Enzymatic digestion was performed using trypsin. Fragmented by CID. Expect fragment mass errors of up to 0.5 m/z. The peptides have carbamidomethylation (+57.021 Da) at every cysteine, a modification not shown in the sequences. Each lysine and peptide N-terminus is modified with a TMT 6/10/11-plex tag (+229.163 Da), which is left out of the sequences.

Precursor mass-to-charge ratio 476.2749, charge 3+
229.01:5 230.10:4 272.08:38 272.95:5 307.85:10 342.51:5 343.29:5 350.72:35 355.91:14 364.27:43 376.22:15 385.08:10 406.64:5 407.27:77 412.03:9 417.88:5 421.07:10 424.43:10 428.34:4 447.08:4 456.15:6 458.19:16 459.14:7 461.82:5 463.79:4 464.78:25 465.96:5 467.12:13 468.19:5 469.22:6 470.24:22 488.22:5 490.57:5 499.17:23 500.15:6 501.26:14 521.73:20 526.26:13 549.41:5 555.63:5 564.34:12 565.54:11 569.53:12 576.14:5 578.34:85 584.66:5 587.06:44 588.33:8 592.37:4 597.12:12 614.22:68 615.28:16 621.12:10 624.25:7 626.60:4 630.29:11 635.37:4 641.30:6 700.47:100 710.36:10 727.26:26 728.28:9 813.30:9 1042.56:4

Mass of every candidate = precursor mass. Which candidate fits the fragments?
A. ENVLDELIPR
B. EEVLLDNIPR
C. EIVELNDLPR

B; EEVLLDNIPR. Looking at matched b and y ions, we get 4 for A, 14 for B and 11 for C.

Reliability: 0.99
Annotated peaks: y2 at 272.08; y3 at 385.08; y4 at 499.17; y5 at 614.22; y5^2 at 307.85; y6 at 727.26; y6^2 at 364.27; y7^2 at 421.07; b2 at 488.22; b4 at 700.47; b4^2 at 350.72; b5 at 813.30; b5^2 at 407.27; b6^2 at 464.78; b7 at 1042.56; b7^2 at 521.73; b8^2 at 578.34; y4 isotope at 500.15; y5 isotope at 615.28; y6 isotope at 728.28